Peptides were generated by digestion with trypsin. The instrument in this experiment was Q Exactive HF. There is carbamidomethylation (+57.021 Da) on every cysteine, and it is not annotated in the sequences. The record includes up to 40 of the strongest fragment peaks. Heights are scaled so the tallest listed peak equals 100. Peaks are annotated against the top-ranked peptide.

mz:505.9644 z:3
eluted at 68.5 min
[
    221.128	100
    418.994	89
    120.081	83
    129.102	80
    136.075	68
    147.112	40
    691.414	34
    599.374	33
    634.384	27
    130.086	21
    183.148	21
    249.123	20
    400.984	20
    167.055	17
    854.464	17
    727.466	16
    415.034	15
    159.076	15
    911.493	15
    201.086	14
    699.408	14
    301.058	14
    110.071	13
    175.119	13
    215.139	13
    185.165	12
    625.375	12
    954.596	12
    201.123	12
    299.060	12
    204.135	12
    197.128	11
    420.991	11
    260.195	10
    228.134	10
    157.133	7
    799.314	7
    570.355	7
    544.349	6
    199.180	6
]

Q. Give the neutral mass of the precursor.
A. It is 1514.871 Da, since (m/z − 1.00728) × 3 gives that value.

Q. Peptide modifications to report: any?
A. None to report.

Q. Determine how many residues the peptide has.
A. Length: 13 residues.

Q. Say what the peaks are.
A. 120.081 [imm(F)], 129.102 [y1-H2O], 130.086 [y1-NH3], 147.112 [y1], 201.086 [internal EA], 221.128 [a2], 228.134 [internal LN], 249.123 [b2], 260.195 [y2], 599.374 [y5], 625.375 [y11-H2O^2], 634.384 [y11^2], 699.408 [y12-NH3^2], 727.466 [y6], 954.596 [y8]

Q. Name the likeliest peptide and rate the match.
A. TFEALNLKPELLK, almost certain, 99%

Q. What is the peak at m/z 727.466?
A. You are looking at y6 at m/z 727.466, which corresponds to the last 6 residues (KPELLK), charge 1+.

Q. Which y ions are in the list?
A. y1, y2, y5, y6, y8 and y11.

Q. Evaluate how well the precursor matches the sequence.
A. The theoretical value, m/z 505.9642, yields a relative error of +0.4 ppm.

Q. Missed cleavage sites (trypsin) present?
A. Missed sites: 0.